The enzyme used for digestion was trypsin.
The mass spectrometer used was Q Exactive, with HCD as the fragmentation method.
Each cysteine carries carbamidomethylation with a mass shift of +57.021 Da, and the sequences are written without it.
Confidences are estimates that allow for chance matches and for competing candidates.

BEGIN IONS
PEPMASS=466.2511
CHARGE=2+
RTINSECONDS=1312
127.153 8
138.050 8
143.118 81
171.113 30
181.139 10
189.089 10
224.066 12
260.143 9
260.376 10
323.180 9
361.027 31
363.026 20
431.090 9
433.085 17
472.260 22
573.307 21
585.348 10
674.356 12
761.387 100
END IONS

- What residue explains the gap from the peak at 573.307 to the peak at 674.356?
  The residue mass of threonine (T) is 101.048, which matches the gap of 101.049.

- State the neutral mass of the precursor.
  A neutral mass of 930.488 Da follows from (m/z − 1.00728) × 2.

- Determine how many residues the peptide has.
  Length: 9 residues.

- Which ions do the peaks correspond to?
  181.14 [y1 +R(+6)], 472.26 [y4 +FGS], 573.31 [y5 +T], 674.36 [y6 +T], 761.39 [y7 +S], 171.11 [b2 +AV], 143.12 [a2], 189.09 [internal-ST]

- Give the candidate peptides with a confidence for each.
  AVSTTFGSR(+6)
Match confidence: confident
Runners-up: none

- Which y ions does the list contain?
  y1, y4, y5, y6 and y7.

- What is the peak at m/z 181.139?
  The signal at m/z 181.139 corresponds to y1, namely the last residue (R), charge 1+.

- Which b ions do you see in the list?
  b2.